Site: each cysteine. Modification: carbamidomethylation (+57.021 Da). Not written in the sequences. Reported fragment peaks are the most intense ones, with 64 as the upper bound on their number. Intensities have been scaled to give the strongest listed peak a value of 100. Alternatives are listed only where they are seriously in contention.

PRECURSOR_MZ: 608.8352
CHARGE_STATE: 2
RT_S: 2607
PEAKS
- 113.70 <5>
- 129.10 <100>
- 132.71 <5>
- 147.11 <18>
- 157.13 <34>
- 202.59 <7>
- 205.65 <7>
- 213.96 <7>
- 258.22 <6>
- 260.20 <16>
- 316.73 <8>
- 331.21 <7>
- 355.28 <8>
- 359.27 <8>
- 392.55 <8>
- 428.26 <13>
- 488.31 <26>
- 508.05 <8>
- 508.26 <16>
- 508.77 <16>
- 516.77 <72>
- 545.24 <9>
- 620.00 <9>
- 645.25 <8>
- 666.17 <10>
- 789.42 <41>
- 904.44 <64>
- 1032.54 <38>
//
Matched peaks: y1-18 129.10, y1 147.11, a2 157.13, y2 260.20, y3 359.27, b4 428.26, y4 488.31, y8-17^2+ 508.26, y8^2+ 516.77, internal-KDWD 545.24, y6 789.42, y7 904.44, y8 1032.54
Assignment: ALKDWDEVLK
Estimated confidence: 99%
Modifications: none; Error: +4.9 ppm; Matched intensity: 79%; Measured neutral mass: 1215.656 Da; Order not shown by the fragments: A1-L2, W5-D6

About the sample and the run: Sampled organism(s): Homo sapiens. Frag. method: HCD.